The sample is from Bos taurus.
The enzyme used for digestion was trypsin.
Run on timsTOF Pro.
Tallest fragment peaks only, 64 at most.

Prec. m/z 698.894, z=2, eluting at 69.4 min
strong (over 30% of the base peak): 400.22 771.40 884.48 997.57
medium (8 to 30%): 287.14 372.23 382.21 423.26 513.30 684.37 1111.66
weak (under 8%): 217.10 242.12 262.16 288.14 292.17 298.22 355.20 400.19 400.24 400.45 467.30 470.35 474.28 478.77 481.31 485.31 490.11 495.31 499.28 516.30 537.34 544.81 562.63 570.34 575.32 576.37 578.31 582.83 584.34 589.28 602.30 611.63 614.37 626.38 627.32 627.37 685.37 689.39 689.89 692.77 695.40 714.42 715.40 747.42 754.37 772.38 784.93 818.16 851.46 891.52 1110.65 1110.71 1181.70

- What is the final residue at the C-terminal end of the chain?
  It is lysine (K).

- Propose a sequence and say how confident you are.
  SGAALILSNFIYK [firm]

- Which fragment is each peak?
  287.14: b4; 292.17: y2-H2O; 298.22: int(ALI); 372.23: a5; 382.21: b5-H2O; 400.22: b5; 423.26: y3; 499.28: y8^2+; 513.30: b6; 570.34: y4; 582.83: y10-NH3^2+; 626.38: b7; 684.37: y5; 689.89: precursor-H2O^2+; 695.40: b8-H2O; 754.37: y6-NH3; 771.40: y6; 884.48: y7; 997.57: y8; 1110.65: y9; 1181.70: y10

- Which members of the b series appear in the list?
  b4, b5, b6 and b7.